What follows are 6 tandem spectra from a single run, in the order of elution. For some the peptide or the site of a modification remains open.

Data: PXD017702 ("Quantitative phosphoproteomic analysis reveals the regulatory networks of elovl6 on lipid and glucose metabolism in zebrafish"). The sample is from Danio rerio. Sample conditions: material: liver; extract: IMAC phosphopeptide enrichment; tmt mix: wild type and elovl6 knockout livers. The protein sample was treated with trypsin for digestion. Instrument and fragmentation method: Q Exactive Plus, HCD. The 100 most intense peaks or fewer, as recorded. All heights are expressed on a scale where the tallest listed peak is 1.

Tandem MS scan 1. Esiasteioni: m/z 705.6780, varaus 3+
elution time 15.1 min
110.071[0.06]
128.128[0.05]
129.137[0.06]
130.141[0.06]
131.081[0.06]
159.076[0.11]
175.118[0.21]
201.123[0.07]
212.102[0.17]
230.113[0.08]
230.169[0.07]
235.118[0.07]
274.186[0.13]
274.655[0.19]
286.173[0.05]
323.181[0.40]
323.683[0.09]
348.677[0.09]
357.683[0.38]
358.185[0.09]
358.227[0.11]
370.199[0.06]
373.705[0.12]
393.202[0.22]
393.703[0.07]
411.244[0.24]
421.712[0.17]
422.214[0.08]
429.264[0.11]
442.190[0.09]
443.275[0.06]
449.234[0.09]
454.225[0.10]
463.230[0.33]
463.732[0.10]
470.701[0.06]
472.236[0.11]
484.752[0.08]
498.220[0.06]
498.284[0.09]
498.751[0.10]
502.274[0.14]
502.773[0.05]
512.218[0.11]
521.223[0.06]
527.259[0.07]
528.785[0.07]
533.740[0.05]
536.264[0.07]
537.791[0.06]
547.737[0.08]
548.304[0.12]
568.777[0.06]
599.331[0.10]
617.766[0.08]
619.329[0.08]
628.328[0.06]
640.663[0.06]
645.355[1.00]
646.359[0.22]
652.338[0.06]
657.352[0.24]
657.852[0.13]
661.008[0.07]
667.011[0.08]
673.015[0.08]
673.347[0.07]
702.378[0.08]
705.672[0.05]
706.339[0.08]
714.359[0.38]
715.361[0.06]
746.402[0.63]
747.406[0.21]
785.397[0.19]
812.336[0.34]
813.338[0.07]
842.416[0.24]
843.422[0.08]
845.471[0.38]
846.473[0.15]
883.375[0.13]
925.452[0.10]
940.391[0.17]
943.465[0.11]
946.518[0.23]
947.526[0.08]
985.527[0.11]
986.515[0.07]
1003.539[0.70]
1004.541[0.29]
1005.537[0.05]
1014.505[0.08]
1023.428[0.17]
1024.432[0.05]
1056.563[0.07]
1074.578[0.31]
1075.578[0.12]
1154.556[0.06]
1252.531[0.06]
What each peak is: 175.118 is y1, 274.186 is y2, 411.244 is y3, 548.304 is y4, 274.655 is y4 2+, 645.355 is y5, 323.181 is y5 2+, 746.402 is y6, 373.705 is y6 2+, 845.471 is y7, 946.518 is y8, 1003.539 is y9, 502.274 is y9 2+, 1074.578 is y10, 537.791 is y10 2+, 652.338 is y13 2+, 358.227 is b1, 429.264 is b2, 812.336 is b5, 883.375 is b6, 940.391 is b7, 628.328 is y5-NH3, 985.527 is y9-H2O, 986.515 is y9-NH3, 1056.563 is y10-H2O, 528.785 is y10-H2O 2+, 498.284 is b3-H3PO4, 599.331 is b4-H3PO4, 714.359 is b5-H3PO4, 785.397 is b6-H3PO4, 842.416 is b7-H3PO4, 943.465 is b8-H3PO4, 1023.428 is b8-H2O, 1014.505 is b9-H3PO4, 1252.531 is b11-H2O, 673.015 is p-H3PO4 3+, 705.672 is p 3+, 131.081 is internal GT-CO, 159.076 is internal GT, 201.123 is internal TV, 212.102 is internal AGT-H2O, 230.113 is internal AGT, 235.118 is internal PH, 110.071 is Imm-H, 230.169 is whole tag, 128.128 is tag reporter, 129.137 is tag reporter, 130.141 is tag reporter, 323.683 is y5 2+ isotope, 502.773 is y9 2+ isotope, 646.359 is y5 isotope, 673.347 is p-H3PO4 3+ isotope, 715.361 is b5-H3PO4 isotope, 747.406 is y6 isotope, 813.338 is b5 isotope, 843.422 is b7-H3PO4 isotope, 846.473 is y7 isotope, 947.526 is y8 isotope, 1004.541 is y9 isotope, 1005.537 is y9 2nd isotope, 1024.432 is b8-H2O isotope, 1075.578 is y10 isotope
Rank 1: [+229.1629]-QAS[+79.9663]TDAGTAGTVTPHHVR
Confidence in the match: 90%
Alternatives: [+229.1629]-QAST[+79.9663]DAGTAGTVTPHHVR 10%
Modifications: a TMT 6/10/11-plex tag on the N-terminus and phosphorylation on S3
Share of listed intensity explained: 72%

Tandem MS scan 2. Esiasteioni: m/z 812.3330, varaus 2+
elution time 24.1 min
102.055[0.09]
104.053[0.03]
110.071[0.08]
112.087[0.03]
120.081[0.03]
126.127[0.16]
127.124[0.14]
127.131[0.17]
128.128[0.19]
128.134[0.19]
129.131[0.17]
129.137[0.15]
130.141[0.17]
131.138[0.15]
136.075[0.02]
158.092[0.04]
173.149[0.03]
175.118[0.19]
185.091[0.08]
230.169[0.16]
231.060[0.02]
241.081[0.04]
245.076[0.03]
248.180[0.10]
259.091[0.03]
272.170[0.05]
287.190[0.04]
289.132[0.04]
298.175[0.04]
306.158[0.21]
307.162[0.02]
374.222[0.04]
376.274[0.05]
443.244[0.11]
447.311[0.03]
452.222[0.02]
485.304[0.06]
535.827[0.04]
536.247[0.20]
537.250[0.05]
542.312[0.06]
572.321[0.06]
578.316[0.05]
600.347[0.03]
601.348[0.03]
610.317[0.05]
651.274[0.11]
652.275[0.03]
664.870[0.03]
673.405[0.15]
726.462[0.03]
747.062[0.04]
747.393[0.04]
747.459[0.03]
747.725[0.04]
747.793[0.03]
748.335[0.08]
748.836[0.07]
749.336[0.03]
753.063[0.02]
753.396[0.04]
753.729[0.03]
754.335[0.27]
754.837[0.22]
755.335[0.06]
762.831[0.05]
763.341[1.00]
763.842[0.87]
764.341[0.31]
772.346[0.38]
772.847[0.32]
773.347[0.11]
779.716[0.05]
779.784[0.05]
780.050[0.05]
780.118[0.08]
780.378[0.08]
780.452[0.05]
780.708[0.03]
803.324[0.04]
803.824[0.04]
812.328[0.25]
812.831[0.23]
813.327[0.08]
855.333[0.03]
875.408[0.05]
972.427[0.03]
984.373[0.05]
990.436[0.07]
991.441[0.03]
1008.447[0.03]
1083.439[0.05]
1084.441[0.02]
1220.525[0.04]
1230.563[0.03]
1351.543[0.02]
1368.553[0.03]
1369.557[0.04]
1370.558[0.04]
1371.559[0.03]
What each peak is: 175.118 is y1, 306.158 is y2, 536.247 is y4, 651.274 is y5, 984.373 is y8, 1083.439 is y9, 287.190 is b1, 374.222 is b2, 158.092 is y1-NH3, 289.132 is y2-NH3, 443.244 is b3-H3PO4, 542.312 is b4-H3PO4, 875.408 is b7-H3PO4, 990.436 is b8-H3PO4, 1220.525 is b10-H3PO4, 763.341 is p-H3PO4 2+, 803.324 is p-H2O 2+, 812.328 is p 2+, 102.055 is Imm-E, 104.053 is Imm-M, 112.087 is Imm-R-NH3, 230.169 is whole tag, 126.127 is tag reporter, 127.124 is tag reporter, 127.131 is tag reporter, 128.128 is tag reporter, 128.134 is tag reporter, 129.131 is tag reporter, 129.137 is tag reporter, 130.141 is tag reporter, 131.138 is tag reporter, 307.162 is y2 isotope, 537.250 is y4 isotope, 652.275 is y5 isotope, 763.842 is p-H3PO4 2+ isotope, 764.341 is p-H3PO4 2+ 2nd isotope, 803.824 is p-H2O 2+ isotope, 812.831 is p 2+ isotope, 813.327 is p 2+ 2nd isotope, 991.441 is b8-H3PO4 isotope, 1084.441 is y9 isotope
Rank 1: [+229.1629]-GSS[+79.9663]VSMDDTEMR
Confidence in the match: 98%
Modifications: a TMT 6/10/11-plex tag on the N-terminus and phosphorylation on S3
Share of listed intensity explained: 62%

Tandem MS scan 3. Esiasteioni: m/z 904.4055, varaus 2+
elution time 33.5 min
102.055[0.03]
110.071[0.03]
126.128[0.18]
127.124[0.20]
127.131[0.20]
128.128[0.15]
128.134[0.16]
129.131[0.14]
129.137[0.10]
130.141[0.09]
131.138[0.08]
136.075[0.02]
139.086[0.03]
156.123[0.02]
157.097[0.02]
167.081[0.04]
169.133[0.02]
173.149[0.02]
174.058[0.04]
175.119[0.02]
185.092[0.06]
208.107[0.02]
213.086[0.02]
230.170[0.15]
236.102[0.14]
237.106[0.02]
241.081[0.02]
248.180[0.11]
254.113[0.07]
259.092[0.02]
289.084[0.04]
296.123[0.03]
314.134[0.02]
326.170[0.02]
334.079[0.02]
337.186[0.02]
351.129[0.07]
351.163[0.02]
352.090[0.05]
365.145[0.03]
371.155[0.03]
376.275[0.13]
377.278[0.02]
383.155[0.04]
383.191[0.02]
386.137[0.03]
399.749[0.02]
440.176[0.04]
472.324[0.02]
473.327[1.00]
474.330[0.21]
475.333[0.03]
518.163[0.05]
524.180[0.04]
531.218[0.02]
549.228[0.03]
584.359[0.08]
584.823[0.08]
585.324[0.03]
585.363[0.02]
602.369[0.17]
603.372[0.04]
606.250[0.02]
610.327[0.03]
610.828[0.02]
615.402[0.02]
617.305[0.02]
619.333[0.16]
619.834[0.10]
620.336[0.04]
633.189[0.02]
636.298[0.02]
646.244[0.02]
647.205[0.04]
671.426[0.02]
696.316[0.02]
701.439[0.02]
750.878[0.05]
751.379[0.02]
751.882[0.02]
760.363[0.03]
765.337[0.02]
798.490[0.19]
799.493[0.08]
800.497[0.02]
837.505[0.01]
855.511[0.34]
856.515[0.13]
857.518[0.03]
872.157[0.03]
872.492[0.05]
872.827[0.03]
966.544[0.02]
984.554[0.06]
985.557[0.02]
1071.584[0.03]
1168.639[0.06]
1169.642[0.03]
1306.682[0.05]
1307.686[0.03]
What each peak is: 376.275 is y1, 473.327 is y2, 602.369 is y3, 701.439 is y4, 798.490 is y5, 855.511 is y6, 984.554 is y7, 1071.584 is y8, 1168.639 is y9, 584.823 is y9 2+, 760.363 is y12 2+, 174.058 is b1, 289.084 is b2, 386.137 is b3, 584.359 is y3-H2O, 837.505 is y6-H2O, 966.544 is y7-H2O, 619.333 is y10-H3PO4 2+, 157.097 is internal PS-CO, 167.081 is internal PS-H2O, 185.092 is internal PS, 213.086 is internal DP, 296.123 is internal PSE-H2O, 314.134 is internal PSE, 326.170 is internal PVE, 334.079 is internal PSS[+79.9663]-H2O, 352.090 is internal PSS[+79.9663], 371.155 is internal PSEG, 383.191 is internal EGPV, 102.055 is Imm-E, 230.170 is whole tag, 126.128 is tag reporter, 127.124 is tag reporter, 127.131 is tag reporter, 128.128 is tag reporter, 128.134 is tag reporter, 129.131 is tag reporter, 129.137 is tag reporter, 130.141 is tag reporter, 131.138 is tag reporter, 377.278 is y1 isotope, 474.330 is y2 isotope, 475.333 is y2 2nd isotope, 585.324 is y9 2+ isotope, 585.363 is y3-H2O isotope, 603.372 is y3 isotope, 619.834 is y10-H3PO4 2+ isotope, 620.336 is y10-H3PO4 2+ 2nd isotope, 799.493 is y5 isotope, 800.497 is y5 2nd isotope, 856.515 is y6 isotope, 857.518 is y6 2nd isotope, 985.557 is y7 isotope, 1169.642 is y9 isotope
Rank 1: [+42.0106]-MDPSS[+79.9663]PSEGPVEPK[+229.1629]
Confidence in the match: 85%
Alternatives: [+42.0106]-MDPS[+79.9663]SPSEGPVEPK[+229.1629] 15%
Modifications: acetylation on the N-terminus, phosphorylation on S5 and a TMT 6/10/11-plex tag on K14
Share of listed intensity explained: 77%

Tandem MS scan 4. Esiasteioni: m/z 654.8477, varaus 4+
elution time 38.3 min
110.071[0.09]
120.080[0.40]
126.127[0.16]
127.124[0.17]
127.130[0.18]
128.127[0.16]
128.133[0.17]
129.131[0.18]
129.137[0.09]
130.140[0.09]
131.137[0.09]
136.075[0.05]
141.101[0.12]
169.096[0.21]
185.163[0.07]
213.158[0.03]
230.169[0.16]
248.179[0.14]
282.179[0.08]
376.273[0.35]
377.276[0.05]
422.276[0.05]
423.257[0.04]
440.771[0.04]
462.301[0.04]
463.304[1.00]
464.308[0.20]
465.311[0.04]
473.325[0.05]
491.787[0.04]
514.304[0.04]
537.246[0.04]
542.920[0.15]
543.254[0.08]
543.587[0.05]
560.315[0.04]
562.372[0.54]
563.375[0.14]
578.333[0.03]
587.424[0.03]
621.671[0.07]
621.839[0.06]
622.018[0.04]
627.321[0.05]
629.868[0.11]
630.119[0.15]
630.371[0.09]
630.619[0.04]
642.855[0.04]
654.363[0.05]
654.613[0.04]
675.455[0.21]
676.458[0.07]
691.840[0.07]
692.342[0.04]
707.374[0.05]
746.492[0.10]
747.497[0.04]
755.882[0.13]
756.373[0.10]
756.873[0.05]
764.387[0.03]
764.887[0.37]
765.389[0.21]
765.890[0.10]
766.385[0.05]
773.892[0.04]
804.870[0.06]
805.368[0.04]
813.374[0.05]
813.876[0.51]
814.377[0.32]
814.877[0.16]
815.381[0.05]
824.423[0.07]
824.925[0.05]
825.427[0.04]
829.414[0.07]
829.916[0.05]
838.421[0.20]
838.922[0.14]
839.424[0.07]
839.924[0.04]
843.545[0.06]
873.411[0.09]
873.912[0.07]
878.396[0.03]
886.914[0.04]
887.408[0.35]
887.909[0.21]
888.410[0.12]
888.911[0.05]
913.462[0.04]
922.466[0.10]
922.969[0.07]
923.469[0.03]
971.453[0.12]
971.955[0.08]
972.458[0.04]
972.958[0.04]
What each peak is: 376.273 is y1, 463.304 is y2, 562.372 is y3, 675.455 is y4, 746.492 is y5, 843.545 is y6, 422.276 is y6 2+, 587.424 is b1, 627.321 is b6 2+, 691.840 is b7 2+, 813.876 is b9 2+, 542.920 is b9 3+, 887.408 is b10 2+, 971.453 is b12 2+, 440.771 is b4-H3PO4 2+, 514.304 is b5-H3PO4 2+, 578.333 is b6-H3PO4 2+, 642.855 is b7-H3PO4 2+, 707.374 is b8-H3PO4 2+, 764.887 is b9-H3PO4 2+, 804.870 is b9-H2O 2+, 838.421 is b10-H3PO4 2+, 878.396 is b10-H2O 2+, 922.466 is b12-H3PO4 2+, 141.101 is internal PA-CO, 169.096 is internal PA, 185.163 is internal LV-CO, 213.158 is internal LV, 282.179 is internal PAL, 110.071 is Imm-H, 120.080 is Imm-F, 230.169 is whole tag, 126.127 is tag reporter, 127.124 is tag reporter, 127.130 is tag reporter, 128.127 is tag reporter, 128.133 is tag reporter, 129.131 is tag reporter, 129.137 is tag reporter, 130.140 is tag reporter, 131.137 is tag reporter, 377.276 is y1 isotope, 464.308 is y2 isotope, 465.311 is y2 2nd isotope, 543.254 is b9 3+ isotope, 543.587 is b9 3+ 2nd isotope, 563.375 is y3 isotope, 676.458 is y4 isotope, 692.342 is b7 2+ isotope, 747.497 is y5 isotope, 765.389 is b9-H3PO4 2+ isotope, 765.890 is b9-H3PO4 2+ 2nd isotope, 766.385 is b9-H3PO4 2+ 3rd isotope, 805.368 is b9-H2O 2+ isotope, 814.377 is b9 2+ isotope, 814.877 is b9 2+ 2nd isotope, 815.381 is b9 2+ 3rd isotope, 838.922 is b10-H3PO4 2+ isotope, 839.424 is b10-H3PO4 2+ 2nd isotope, 839.924 is b10-H3PO4 2+ 3rd isotope, 887.909 is b10 2+ isotope, 888.410 is b10 2+ 2nd isotope, 888.911 is b10 2+ 3rd isotope, 922.969 is b12-H3PO4 2+ isotope, 923.469 is b12-H3PO4 2+ 2nd isotope, 971.955 is b12 2+ isotope, 972.458 is b12 2+ 2nd isotope, 972.958 is b12 2+ 3rd isotope
Rank 1: [+229.1629]-K[+229.1629]HSS[+79.9663]FQEEDFPALVSK[+229.1629]
Confidence in the match: 80%
Alternatives: [+229.1629]-K[+229.1629]HS[+79.9663]SFQEEDFPALVSK[+229.1629] 15%

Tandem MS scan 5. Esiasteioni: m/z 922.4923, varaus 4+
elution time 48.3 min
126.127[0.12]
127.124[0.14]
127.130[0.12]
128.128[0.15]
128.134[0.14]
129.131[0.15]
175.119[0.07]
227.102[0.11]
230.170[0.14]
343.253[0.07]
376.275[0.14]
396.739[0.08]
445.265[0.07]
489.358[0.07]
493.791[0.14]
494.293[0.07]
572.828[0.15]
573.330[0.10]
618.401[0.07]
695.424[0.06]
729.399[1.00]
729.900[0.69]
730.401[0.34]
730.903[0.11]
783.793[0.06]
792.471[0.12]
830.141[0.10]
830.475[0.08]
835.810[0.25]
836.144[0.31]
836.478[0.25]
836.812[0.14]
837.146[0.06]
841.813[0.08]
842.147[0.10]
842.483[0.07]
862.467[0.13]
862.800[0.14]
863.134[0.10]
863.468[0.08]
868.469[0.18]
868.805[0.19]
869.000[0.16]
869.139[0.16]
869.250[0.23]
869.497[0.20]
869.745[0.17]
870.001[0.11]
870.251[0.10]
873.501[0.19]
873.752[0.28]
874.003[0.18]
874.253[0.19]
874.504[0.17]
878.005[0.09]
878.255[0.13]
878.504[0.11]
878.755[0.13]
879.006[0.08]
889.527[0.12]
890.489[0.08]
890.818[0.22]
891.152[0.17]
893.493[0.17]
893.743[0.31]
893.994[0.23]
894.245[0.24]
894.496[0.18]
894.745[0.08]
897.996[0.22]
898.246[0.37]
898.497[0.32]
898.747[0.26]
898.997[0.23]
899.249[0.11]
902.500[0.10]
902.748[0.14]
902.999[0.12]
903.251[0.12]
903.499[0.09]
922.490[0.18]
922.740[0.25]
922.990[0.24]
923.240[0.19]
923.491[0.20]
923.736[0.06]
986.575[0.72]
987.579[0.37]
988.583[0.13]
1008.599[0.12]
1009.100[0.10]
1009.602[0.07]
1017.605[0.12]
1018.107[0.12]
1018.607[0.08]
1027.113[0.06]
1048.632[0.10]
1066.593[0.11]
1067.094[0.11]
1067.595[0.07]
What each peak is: 175.119 is y1, 695.424 is y7, 792.471 is y8, 396.739 is y8 2+, 889.527 is y9, 445.265 is y9 2+, 986.575 is y10, 493.791 is y10 2+, 1066.593 is y18 2+, 343.253 is b1, 572.828 is b9 2+, 1017.605 is y18-H3PO4 2+, 729.399 is b12-H3PO4 2+, 897.996 is p-H3PO4 4+, 922.490 is p 4+, 230.170 is whole tag, 126.127 is tag reporter, 127.124 is tag reporter, 127.130 is tag reporter, 128.128 is tag reporter, 128.134 is tag reporter, 129.131 is tag reporter, 494.293 is y10 2+ isotope, 573.330 is b9 2+ isotope, 729.900 is b12-H3PO4 2+ isotope, 730.401 is b12-H3PO4 2+ 2nd isotope, 730.903 is b12-H3PO4 2+ 3rd isotope, 898.246 is p-H3PO4 4+ isotope, 898.497 is p-H3PO4 4+ 2nd isotope, 898.747 is p-H3PO4 4+ 3rd isotope, 922.740 is p 4+ isotope, 922.990 is p 4+ 2nd isotope, 923.240 is p 4+ 3rd isotope, 987.579 is y10 isotope, 988.583 is y10 2nd isotope, 1018.107 is y18-H3PO4 2+ isotope, 1018.607 is y18-H3PO4 2+ 2nd isotope, 1067.094 is y18 2+ isotope, 1067.595 is y18 2+ 2nd isotope
Rank 1: [+229.1629]-LTGITESGRPFS[+79.9663]PPK[+229.1629]LLNSS[+79.9663]PPPPAAPLAR
Confidence in the match: 85%
Alternatives: [+229.1629]-LTGITESGRPFS[+79.9663]PPK[+229.1629]LLNS[+79.9663]SPPPPAAPLAR 15%
Modifications: a TMT 6/10/11-plex tag on the N-terminus, phosphorylation on S12, a TMT 6/10/11-plex tag on K15 and phosphorylation on S20
Share of listed intensity explained: 48%

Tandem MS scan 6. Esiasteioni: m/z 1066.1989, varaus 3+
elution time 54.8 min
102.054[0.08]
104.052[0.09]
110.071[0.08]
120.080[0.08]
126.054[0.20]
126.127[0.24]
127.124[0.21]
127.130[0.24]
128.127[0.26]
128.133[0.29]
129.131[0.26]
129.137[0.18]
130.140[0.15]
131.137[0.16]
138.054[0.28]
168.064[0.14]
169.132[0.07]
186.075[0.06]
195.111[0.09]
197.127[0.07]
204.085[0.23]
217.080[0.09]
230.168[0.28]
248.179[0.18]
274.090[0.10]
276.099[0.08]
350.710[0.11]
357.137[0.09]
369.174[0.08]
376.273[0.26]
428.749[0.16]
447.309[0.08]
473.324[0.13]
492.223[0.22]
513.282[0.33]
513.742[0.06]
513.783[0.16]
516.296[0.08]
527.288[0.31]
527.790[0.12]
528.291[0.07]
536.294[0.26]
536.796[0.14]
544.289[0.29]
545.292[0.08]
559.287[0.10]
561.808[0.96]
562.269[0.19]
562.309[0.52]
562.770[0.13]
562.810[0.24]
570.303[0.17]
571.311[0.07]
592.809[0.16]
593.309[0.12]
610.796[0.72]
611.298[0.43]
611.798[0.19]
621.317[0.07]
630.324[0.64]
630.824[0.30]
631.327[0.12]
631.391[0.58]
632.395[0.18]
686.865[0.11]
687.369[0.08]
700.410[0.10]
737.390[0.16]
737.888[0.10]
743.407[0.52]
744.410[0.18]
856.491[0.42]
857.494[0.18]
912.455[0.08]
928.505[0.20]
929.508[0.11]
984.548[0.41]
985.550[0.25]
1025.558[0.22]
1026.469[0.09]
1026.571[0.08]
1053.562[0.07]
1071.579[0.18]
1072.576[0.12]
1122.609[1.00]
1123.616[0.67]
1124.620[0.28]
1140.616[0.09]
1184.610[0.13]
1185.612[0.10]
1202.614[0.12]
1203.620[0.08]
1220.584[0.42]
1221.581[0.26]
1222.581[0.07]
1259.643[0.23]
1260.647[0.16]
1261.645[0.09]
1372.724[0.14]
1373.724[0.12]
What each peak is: 376.273 is y1, 447.309 is y2, 631.391 is y4, 513.742 is y7 2+, 562.269 is y8 2+, 1220.584 is y9, 610.796 is y9 2+, 559.287 is b3, 630.324 is b4, 743.407 is b5, 856.491 is b6, 984.548 is b7, 1071.579 is b8, 1202.614 is b9, 1259.643 is b10, 1372.724 is b11, 700.410 is y5-H3PO4, 350.710 is y5-H3PO4 2+, 928.505 is y7-H3PO4, 1025.558 is y8-H3PO4, 513.282 is y8-H3PO4 2+, 1122.609 is y9-H3PO4, 561.808 is y9-H3PO4 2+, 1053.562 is b8-H2O, 1184.610 is b9-H2O, 169.132 is internal VP-CO, 195.111 is internal PP, 197.127 is internal VP, 217.080 is internal TD, 276.099 is internal SMG, 102.054 is Imm-E, 104.052 is Imm-M, 230.168 is whole tag, 126.127 is tag reporter, 127.124 is tag reporter, 127.130 is tag reporter, 128.127 is tag reporter, 128.133 is tag reporter, 129.131 is tag reporter, 129.137 is tag reporter, 130.140 is tag reporter, 131.137 is tag reporter, 513.783 is y8-H3PO4 2+ isotope, 562.309 is y9-H3PO4 2+ isotope, 562.770 is y8 2+ isotope, 562.810 is y9-H3PO4 2+ 2nd isotope, 611.298 is y9 2+ isotope, 611.798 is y9 2+ 2nd isotope, 631.327 is b4 isotope, 632.395 is y4 isotope, 744.410 is b5 isotope, 857.494 is b6 isotope, 929.508 is y7-H3PO4 isotope, 985.550 is b7 isotope, 1072.576 is b8 isotope, 1123.616 is y9-H3PO4 isotope, 1124.620 is y9-H3PO4 2nd isotope, 1185.612 is b9-H2O isotope, 1203.620 is b9 isotope, 1221.581 is y9 isotope, 1222.581 is y9 2nd isotope, 1260.647 is b10 isotope, 1261.645 is b10 2nd isotope, 1373.724 is b11 isotope
Rank 1: [+229.1629]-EAEALLQSMGITDASMVPPPMS[+79.9663]PSAK[+229.1629]
Confidence in the match: 99%
Modifications: a TMT 6/10/11-plex tag on the N-terminus, phosphorylation on S22 and a TMT 6/10/11-plex tag on K26
Share of listed intensity explained: 76%